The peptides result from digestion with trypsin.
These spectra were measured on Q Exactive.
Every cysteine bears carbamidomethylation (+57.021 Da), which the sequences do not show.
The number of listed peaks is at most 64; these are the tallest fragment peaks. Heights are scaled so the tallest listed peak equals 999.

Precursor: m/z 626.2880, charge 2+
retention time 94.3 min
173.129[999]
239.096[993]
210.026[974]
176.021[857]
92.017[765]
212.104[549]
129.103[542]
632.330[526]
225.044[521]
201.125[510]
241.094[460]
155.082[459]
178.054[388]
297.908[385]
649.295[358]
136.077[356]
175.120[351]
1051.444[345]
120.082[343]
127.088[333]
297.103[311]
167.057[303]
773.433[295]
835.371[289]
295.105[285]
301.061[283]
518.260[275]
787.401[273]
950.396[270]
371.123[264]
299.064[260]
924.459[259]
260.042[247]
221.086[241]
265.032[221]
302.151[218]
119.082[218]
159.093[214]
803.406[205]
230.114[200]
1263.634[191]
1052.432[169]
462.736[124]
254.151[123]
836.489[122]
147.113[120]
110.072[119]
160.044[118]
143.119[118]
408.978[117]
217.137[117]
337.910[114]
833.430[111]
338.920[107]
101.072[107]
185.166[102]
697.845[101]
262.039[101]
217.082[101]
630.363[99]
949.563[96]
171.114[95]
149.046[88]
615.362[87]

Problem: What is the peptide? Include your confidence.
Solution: SLTDWMANEGK - 99%

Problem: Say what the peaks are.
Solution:
y1-H2O	129.103
y1	147.113
immonium W	159.093
a2	173.129
b2	201.125
y5	518.260
y6	649.295
y7	835.371
y8	950.396
y9	1051.444